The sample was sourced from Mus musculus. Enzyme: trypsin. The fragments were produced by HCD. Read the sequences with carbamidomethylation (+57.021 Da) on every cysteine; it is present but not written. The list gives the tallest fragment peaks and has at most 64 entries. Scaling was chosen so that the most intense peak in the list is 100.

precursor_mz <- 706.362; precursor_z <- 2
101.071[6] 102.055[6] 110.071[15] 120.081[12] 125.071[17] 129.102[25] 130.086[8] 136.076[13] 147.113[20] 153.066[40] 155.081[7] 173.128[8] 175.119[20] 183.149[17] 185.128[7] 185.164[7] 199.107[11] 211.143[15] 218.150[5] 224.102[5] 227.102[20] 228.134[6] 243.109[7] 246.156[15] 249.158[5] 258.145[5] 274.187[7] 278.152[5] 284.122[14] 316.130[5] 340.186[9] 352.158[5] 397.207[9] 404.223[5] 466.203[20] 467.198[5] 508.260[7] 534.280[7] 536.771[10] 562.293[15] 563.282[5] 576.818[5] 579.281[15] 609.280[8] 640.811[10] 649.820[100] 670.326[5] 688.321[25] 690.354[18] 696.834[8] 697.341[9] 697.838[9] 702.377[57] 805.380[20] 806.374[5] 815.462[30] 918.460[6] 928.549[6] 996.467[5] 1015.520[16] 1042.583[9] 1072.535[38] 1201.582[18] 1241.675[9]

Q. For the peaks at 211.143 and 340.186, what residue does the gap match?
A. For a gap of 129.043, the match is glutamate (E), with residue mass 129.043.

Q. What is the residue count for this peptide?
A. Number of residues: 14.

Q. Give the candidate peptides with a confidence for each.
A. IPEGPIDQGTATGR (secure)

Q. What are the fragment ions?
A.
- 101.071: imm Q
- 102.055: imm E
- 175.119: y1
- 183.149: a2
- 211.143: b2
- 284.122: internal PEG
- 340.186: b3
- 397.207: b4
- 404.223: y4
- 508.260: y10 2+
- 536.771: y11 2+
- 562.293: y6
- 640.811: y13-H2O 2+
- 649.820: y13 2+
- 690.354: y7
- 697.838: p-NH3 2+
- 805.380: y8
- 918.460: y9
- 1015.520: y10
- 1072.535: y11
- 1201.582: y12

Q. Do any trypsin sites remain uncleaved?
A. No.

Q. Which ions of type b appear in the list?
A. b2, b3 and b4.